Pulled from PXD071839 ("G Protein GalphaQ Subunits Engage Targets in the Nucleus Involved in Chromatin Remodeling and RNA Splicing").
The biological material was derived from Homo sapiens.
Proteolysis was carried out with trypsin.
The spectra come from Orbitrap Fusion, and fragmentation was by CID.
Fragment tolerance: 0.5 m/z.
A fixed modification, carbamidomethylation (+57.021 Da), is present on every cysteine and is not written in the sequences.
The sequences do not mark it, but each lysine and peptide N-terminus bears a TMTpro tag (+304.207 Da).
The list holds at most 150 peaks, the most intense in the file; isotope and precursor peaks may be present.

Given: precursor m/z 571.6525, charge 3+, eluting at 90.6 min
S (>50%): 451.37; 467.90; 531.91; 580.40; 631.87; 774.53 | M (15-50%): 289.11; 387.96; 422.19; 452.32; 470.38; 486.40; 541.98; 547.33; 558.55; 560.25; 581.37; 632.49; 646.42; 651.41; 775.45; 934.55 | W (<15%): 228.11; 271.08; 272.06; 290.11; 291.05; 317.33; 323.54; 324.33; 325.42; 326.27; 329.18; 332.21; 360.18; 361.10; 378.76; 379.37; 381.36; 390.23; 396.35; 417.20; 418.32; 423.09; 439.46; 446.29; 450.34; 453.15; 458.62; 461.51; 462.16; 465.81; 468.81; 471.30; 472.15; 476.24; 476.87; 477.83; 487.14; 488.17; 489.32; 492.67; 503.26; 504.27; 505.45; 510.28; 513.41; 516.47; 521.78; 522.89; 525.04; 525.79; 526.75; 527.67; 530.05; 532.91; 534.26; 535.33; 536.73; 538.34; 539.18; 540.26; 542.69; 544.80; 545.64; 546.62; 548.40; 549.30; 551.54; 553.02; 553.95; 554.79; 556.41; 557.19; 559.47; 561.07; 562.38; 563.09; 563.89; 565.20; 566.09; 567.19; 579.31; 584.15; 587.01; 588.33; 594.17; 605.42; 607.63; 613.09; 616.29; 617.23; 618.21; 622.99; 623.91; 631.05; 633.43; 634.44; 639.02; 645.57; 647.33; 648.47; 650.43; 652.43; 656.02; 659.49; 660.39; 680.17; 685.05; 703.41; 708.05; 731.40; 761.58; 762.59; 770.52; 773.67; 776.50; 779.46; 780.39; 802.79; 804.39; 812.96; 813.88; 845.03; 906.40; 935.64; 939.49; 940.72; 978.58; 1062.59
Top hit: LEVQCQAEK
Confidence in the match: confident, 99%
Modified residues: only the fixed ones | Precursor mass error: -3.9 ppm | Explained intensity: 58% | From protein: A-kinase anchor protein 9 (AKAP9, Q99996) | Precursor neutral mass: 1711.936 Da | Residues whose order the peaks leave open: none
Assigned peaks: 387.96 (b4(2+)); 390.23 (y4(2+)); 418.32 (b1); 451.37 (y1); 452.32 (y1 iso1); 461.51 (y5-18(2+)); 467.90 (b5(2+)); 470.38 (y5(2+)); 531.91 (b6(2+)); 547.33 (b2); 548.40 (b2 iso1); 558.55 (b7-18(2+)); 562.38 (y2-18); 580.40 (y2); 581.37 (y2 iso1); 622.99 (b8-18(2+)); 631.87 (b8(2+)); 646.42 (b3); 647.33 (b3 iso1); 651.41 (y3); 652.43 (y3 iso1); 774.53 (b4); 775.45 (b4 iso1); 779.46 (y4); 780.39 (y4 iso1); 934.55 (b5); 935.64 (b5 iso1); 939.49 (y5); 1062.59 (b6)